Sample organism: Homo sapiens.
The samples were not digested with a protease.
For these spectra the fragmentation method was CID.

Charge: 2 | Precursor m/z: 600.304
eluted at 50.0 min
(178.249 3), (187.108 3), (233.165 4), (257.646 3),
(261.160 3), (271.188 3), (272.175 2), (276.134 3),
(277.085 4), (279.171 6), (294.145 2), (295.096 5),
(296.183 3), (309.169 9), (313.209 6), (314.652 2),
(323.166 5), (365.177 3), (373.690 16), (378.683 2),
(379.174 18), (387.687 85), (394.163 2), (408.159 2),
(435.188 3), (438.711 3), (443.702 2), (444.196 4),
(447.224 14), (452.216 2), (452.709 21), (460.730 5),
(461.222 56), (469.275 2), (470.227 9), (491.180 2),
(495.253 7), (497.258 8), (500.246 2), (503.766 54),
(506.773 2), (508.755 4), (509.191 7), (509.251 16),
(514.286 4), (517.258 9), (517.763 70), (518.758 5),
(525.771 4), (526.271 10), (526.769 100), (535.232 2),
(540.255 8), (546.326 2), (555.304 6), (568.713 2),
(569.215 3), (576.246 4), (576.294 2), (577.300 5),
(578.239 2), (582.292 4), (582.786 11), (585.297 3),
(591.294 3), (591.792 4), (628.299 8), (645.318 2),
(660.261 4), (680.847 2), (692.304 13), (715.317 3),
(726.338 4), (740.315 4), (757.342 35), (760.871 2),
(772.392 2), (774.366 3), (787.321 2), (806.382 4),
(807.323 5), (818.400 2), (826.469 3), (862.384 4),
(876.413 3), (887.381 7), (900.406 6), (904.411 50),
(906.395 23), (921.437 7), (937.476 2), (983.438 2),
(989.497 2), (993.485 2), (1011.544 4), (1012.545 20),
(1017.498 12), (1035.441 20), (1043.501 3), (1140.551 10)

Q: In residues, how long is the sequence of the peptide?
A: The peptide is 9 residues long.

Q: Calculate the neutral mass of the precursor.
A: Neutral mass = 2 × (m/z − 1.00728) = 1198.593 Da.

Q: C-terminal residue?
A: Residue: phenylalanine (F).

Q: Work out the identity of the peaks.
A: b4^2 (257.65) | y2-18 (261.16) | y2 (279.17) | b2-17 (296.18) | b2 (313.21) | b5-17^2 (314.65) | b5^2 (323.17) | b6-18^2 (378.68) | b6-17^2 (379.17) | b6^2 (387.69) | internal MEF (408.16) | b7-18^2 (452.22) | b7-17^2 (452.71) | b7^2 (461.22) | b4-17 (497.26) | b8-18^2 (508.76) | b8-17^2 (509.25) | b4 (514.29) | b8^2 (517.76) | prec-18^2 (591.29) | prec-17^2 (591.79) | b5-17 (628.30) | b5 (645.32) | b6-17 (757.34) | b6 (774.37) | b7-17 (904.41) | b7 (921.44) | b8-17 (1017.50) | y8 (1043.50)

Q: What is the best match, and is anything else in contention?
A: RRSNMEFLF
Est. probability: 99%

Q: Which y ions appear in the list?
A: y2 and y8.

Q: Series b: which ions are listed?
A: b2, b4, b5, b6, b7 and b8.

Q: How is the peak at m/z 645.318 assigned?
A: m/z 645.318: b5, the first 5 residues (RRSNM), charge 1+.